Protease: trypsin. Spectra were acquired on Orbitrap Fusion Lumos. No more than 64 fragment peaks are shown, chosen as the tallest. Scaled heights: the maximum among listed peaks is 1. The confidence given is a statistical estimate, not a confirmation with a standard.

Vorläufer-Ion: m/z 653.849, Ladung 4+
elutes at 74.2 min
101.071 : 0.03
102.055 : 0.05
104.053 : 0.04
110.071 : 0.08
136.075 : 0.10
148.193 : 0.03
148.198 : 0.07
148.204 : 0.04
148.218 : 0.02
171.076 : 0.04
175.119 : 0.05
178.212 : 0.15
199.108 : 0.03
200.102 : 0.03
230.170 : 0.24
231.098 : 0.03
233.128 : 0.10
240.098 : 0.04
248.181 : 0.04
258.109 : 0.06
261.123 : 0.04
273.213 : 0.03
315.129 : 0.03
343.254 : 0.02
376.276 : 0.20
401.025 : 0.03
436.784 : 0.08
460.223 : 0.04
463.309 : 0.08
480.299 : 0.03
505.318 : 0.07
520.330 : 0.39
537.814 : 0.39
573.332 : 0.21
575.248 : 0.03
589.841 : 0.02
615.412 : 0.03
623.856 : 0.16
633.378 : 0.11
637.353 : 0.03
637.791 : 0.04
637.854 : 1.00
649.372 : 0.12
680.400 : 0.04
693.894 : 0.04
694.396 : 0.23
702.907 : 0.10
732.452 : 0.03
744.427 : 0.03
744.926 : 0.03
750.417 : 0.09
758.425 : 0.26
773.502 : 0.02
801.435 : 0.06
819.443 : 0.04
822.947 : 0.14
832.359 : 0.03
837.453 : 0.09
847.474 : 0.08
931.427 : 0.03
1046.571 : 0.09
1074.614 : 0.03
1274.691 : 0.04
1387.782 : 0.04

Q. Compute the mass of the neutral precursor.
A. 2611.367 Da [(m/z − 1.00728) × 4].

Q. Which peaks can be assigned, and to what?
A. y1 +K[TMT6plex] (376.276), y2 +S (463.309), y3 +G (520.330), y4 +E (649.372), y5 +T (750.417), y6 +S (837.453), b4++ (436.784), b5++ +S (480.299), b6 +D (1074.614), b6++ (537.814), b7++ +A (573.332), b8 +E (1274.691), b8++ (637.854), b9 +L (1387.782), b9++ (694.396), b10++ +Q (758.425), b11++ +E (822.947), y6-H2O (819.443), internal TE (231.098), internal QE-H2O (240.098), internal QE (258.109), immonium Q (101.071), immonium E (102.055), immonium M (104.053), tag ion (230.170)

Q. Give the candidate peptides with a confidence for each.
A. [TMT6plex]-DK[TMT6plex]AVSDAELQEMSTEGSK[TMT6plex] (99%)